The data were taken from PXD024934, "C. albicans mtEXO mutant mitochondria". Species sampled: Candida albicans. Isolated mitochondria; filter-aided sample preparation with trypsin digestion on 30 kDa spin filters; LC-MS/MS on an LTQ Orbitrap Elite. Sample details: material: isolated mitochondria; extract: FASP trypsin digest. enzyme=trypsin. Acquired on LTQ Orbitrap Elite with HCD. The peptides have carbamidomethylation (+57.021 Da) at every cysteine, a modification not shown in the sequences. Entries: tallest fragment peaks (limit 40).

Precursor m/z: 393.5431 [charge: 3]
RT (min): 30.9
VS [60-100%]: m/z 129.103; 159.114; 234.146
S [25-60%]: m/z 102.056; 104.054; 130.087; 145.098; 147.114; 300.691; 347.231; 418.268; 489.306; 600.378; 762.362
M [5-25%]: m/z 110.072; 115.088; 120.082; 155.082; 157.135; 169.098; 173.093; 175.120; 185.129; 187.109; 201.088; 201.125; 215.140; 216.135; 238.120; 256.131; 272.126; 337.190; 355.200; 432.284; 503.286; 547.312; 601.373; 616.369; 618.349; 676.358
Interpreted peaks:
m/z 147.11: y1 +K
m/z 234.15: y2 +S
m/z 347.23: y3 +L
m/z 418.27: y4 +A
m/z 489.31: y5 +A
m/z 618.35: y6 +E
m/z 129.10: y1-H2O
m/z 130.09: y1-NH3
m/z 216.14: y2-H2O
m/z 201.13: y4-NH3++
m/z 272.13: int(AEA)
m/z 102.06: immonium E
m/z 104.05: immonium M
Sequence: MKETAEAALSK (high, 99%)
PTMs: none; Molecular formula: C49H87N13O18S; Calculated monoisotopic mass: 1177.6013 Da; Matched intensity: 54%; Backbone bonds with an ion: 6 of 10; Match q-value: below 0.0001; Organism: Candida albicans; Observed mass: 1177.607 Da; Order taken from the database: M1-A5